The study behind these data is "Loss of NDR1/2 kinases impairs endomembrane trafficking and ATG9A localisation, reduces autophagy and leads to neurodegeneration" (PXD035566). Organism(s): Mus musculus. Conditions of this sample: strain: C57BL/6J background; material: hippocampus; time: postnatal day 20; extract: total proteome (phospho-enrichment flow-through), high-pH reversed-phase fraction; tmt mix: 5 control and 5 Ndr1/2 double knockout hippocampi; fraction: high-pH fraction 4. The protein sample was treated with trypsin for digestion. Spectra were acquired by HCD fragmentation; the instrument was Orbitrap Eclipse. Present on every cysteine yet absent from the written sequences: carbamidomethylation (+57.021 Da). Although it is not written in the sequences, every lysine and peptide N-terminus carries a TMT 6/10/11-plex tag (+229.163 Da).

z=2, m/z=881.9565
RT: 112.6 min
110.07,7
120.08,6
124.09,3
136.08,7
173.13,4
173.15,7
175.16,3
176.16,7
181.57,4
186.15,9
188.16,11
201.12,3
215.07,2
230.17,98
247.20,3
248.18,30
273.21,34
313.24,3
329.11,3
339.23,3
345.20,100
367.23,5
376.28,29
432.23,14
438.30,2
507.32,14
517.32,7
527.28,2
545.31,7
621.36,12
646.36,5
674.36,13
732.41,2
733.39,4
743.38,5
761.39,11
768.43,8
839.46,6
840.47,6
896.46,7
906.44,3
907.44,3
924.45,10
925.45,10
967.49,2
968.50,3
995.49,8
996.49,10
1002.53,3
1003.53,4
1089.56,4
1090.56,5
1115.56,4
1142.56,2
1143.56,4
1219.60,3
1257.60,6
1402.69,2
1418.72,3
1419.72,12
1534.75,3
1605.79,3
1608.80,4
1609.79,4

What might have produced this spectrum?
N[Deamidated]SLESYAFNMK
P(correct): 0.99

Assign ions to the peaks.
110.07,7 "unknown"
120.08,6 "F immonium"
124.09,3 "unknown"
136.08,7 "Y immonium"
173.13,4 "internal SL-CO"
173.15,7 "unknown"
175.16,3 "unknown"
176.16,7 "unknown"
181.57,4 "unknown"
186.15,9 "unknown"
188.16,11 "unknown"
201.12,3 "internal SL"
215.07,2 "unknown"
230.17,98 "cleaved tag"
247.20,3 "unknown"
248.18,30 "unknown"
273.21,34 "unknown"
313.24,3 "unknown"
329.11,3 "unknown"
339.23,3 "unknown"
345.20,100 "b(1)"
367.23,5 "unknown"
376.28,29 "y(1)"
432.23,14 "b(2)"
438.30,2 "unknown"
507.32,14 "y(2)"
517.32,7 "a(3)"
527.28,2 "unknown"
545.31,7 "b(3)"
621.36,12 "y(3)"
646.36,5 "a(4)"
674.36,13 "b(4)"
732.41,2 "unknown"
733.39,4 "a(5)"
743.38,5 "b(5)-H2O"
761.39,11 "b(5)"
768.43,8 "y(4)"
839.46,6 "y(5)"
840.47,6 "y(5) 13C"
896.46,7 "a(6)"
906.44,3 "b(6)-H2O"
907.44,3 "unknown"
924.45,10 "b(6)"
925.45,10 "b(6) 13C"
967.49,2 "a(7)"
968.50,3 "a(7) 13C"
995.49,8 "b(7)"
996.49,10 "b(7) 13C"
1002.53,3 "y(6)"
1003.53,4 "unknown"
1089.56,4 "y(7)"
1090.56,5 "unknown"
1115.56,4 "unknown"
1142.56,2 "b(8)"
1143.56,4 "unknown"
1219.60,3 "unknown"
1257.60,6 "unknown"
1402.69,2 "unknown"
1418.72,3 "y(10)"
1419.72,12 "unknown"
1534.75,3 "unknown"
1605.79,3 "unknown"
1608.80,4 "unknown"
1609.79,4 "unknown"

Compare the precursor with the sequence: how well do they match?
Theoretical m/z 881.9579; mass error -1.6 ppm.